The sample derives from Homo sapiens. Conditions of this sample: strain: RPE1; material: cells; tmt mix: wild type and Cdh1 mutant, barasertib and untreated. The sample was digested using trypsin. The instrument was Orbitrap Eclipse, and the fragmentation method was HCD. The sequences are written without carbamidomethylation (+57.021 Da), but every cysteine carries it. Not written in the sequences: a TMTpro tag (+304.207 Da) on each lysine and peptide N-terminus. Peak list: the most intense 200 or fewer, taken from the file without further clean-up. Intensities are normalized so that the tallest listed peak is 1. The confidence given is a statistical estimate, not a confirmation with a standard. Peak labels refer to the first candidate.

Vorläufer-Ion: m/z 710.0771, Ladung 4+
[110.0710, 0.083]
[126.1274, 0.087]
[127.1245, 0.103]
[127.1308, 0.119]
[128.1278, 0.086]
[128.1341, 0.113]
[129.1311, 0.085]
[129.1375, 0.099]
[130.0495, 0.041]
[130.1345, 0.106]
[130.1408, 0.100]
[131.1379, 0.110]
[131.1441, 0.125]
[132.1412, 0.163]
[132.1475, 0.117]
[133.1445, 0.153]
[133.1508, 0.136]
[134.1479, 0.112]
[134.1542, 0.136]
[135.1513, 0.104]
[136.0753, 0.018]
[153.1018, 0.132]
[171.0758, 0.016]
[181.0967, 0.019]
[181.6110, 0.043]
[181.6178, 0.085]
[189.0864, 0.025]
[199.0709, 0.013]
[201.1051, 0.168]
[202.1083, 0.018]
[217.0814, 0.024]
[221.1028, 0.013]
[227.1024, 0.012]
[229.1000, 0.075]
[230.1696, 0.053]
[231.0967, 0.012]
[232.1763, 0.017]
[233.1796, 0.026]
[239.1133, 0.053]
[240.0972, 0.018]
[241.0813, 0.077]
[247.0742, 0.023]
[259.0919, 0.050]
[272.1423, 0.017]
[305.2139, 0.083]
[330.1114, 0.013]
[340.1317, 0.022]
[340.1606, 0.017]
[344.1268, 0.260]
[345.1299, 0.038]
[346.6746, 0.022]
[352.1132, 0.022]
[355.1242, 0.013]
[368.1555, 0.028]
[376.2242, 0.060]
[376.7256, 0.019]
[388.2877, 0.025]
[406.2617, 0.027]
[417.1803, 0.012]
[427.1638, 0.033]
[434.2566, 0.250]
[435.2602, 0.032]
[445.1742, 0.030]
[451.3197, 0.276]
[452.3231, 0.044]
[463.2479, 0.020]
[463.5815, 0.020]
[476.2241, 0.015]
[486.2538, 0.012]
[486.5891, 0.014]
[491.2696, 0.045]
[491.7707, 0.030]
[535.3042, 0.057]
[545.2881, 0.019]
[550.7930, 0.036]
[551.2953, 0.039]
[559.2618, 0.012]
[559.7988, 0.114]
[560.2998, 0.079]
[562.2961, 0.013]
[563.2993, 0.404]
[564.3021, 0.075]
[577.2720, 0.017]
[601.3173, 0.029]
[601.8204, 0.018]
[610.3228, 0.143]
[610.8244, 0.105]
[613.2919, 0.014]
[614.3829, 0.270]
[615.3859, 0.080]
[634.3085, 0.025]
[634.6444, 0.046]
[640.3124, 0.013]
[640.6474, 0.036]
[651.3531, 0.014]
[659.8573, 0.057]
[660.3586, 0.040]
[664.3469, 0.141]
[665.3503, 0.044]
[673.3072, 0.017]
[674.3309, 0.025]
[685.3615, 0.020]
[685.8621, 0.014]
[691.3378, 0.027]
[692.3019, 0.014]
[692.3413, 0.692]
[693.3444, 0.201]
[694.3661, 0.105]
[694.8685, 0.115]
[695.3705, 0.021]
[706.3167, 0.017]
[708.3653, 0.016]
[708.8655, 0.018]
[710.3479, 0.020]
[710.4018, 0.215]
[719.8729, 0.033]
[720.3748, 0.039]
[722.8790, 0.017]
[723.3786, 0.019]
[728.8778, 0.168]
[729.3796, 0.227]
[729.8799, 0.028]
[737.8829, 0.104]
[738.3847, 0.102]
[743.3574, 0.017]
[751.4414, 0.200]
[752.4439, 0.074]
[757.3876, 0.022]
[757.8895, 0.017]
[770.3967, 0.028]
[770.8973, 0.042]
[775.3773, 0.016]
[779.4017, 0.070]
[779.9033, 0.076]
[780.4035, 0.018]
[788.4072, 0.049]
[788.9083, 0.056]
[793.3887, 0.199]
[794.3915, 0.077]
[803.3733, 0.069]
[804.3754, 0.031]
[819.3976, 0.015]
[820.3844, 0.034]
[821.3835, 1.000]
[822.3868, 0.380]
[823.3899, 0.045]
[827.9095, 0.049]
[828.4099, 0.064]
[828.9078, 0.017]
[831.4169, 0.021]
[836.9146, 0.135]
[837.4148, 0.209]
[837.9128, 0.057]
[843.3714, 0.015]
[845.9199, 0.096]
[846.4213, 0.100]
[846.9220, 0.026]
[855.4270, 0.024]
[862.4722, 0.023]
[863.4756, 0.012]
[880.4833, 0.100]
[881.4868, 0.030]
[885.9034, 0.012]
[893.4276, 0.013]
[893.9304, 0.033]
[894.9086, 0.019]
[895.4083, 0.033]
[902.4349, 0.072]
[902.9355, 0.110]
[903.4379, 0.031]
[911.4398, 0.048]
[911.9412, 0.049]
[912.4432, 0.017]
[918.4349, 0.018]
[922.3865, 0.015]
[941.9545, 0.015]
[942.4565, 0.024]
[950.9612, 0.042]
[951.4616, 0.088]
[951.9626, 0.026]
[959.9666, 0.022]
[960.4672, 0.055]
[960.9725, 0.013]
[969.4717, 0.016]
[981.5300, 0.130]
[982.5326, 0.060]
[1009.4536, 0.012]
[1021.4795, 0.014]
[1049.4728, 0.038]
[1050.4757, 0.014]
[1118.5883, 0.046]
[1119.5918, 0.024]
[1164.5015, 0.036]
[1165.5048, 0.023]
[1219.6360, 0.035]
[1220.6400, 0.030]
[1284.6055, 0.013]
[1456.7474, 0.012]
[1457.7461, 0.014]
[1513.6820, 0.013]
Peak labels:
* 110.07 = immonium H
* 126.13 = tag reporter
* 127.12 = tag reporter
* 127.13 = tag reporter
* 128.13 = tag reporter
* 128.13 = tag reporter
* 129.13 = tag reporter
* 129.14 = tag reporter
* 130.13 = tag reporter
* 130.14 = tag reporter
* 131.14 = tag reporter
* 131.14 = tag reporter
* 132.14 = tag reporter
* 132.15 = tag reporter
* 133.14 = tag reporter
* 133.15 = tag reporter
* 134.15 = tag reporter
* 134.15 = tag reporter
* 135.15 = tag reporter
* 136.08 = immonium Y
* 171.08 = int TS-H2O
* 189.09 = int TS
* 199.07 = int DT-H2O
* 201.11 = int PM-CO
* 202.11 = int PM-CO M+1
* 217.08 = int DT
* 221.10 = int TH-H2O
* 227.10 = int EP
* 229.10 = int PM
* 231.10 = int TE
* 239.11 = int TH
* 241.08 = int EE-H2O
* 247.07 = int MD
* 259.09 = int EE
* 305.21 = whole tag
* 340.16 = int THT
* 344.13 = int PMD
* 345.13 = int PMD M+1
* 368.16 = int HTE
* 376.22 = y3(2+)
* 376.73 = y3(2+) M+1
* 406.26 = a1
* 434.26 = b1
* 435.26 = b1 M+1
* 445.17 = int PMDT
* 451.32 = y1
* 452.32 = y1 M+1
* 491.27 = y5(2+)
* 491.77 = y5(2+) M+1
* 535.30 = a2
* 545.29 = b2-H2O
* 550.79 = y6-H2O(2+)
* 551.30 = y6-H2O(2+) M+1
* 559.80 = y6(2+)
* 560.30 = y6(2+) M+1
* 563.30 = b2
* 564.30 = b2 M+1
* 601.32 = y7-H2O(2+)
* 601.82 = y7-H2O(2+) M+1
* 610.32 = y7(2+)
* 610.82 = y7(2+) M+1
* 614.38 = y2
* 615.39 = y2 M+1
* 659.86 = y8(2+)
* 660.36 = y8(2+) M+1
* 664.35 = a3
* 665.35 = a3 M+1
* 674.33 = b3-H2O
* 692.34 = b3
* 693.34 = b3 M+1
* 694.37 = y9-H3PO4(2+)
* 694.87 = y9-H3PO4(2+) M+1
* 695.37 = y9-H3PO4(2+) M+2
* 737.88 = y10-H3PO4(2+)
* 738.38 = y10-H3PO4(2+) M+1
* 743.36 = y9(2+)
* 751.44 = y3
* 752.44 = y3 M+1
* 788.41 = y11-H3PO4(2+)
* 788.91 = y11-H3PO4(2+) M+1
* 793.39 = a4
* 794.39 = a4 M+1
* 803.37 = b4-H2O
* 804.38 = b4-H2O M+1
* 821.38 = b4
* 822.39 = b4 M+1
* 823.39 = b4 M+2
* 845.92 = y12-H3PO4(2+)
* 846.42 = y12-H3PO4(2+) M+1
* 846.92 = y12-H3PO4(2+) M+2
* 862.47 = y4-H2O
* 863.48 = y4-H2O M+1
* 880.48 = y4
* 881.49 = y4 M+1
* 885.90 = y12-H2O(2+)
* 894.91 = y12(2+)
* 895.41 = y12(2+) M+1
* 911.44 = y13-H3PO4(2+)
* 911.94 = y13-H3PO4(2+) M+1
* 912.44 = y13-H3PO4(2+) M+2
* 918.43 = b5
* 959.97 = y14-H3PO4(2+)
* 981.53 = y5
* 982.53 = y5 M+1
* 1021.48 = a6
* 1049.47 = b6
* 1050.48 = b6 M+1
* 1118.59 = y6
* 1119.59 = y6 M+1
* 1164.50 = b7
* 1165.50 = b7 M+1
* 1219.64 = y7
* 1220.64 = y7 M+1
First choice: EEEEPMDTSS[+79.9663]VTHTEHYK, 0.95
PTMs: phosphorylation on S10; Monoisotopic mass: 2836.2760 Da; Error: +1.2 ppm; Matched intensity: 76%; Bonds covered: 16 of 17; Species: Homo sapiens; Observed mass: 2836.279 Da; Order taken from the database: T8-S9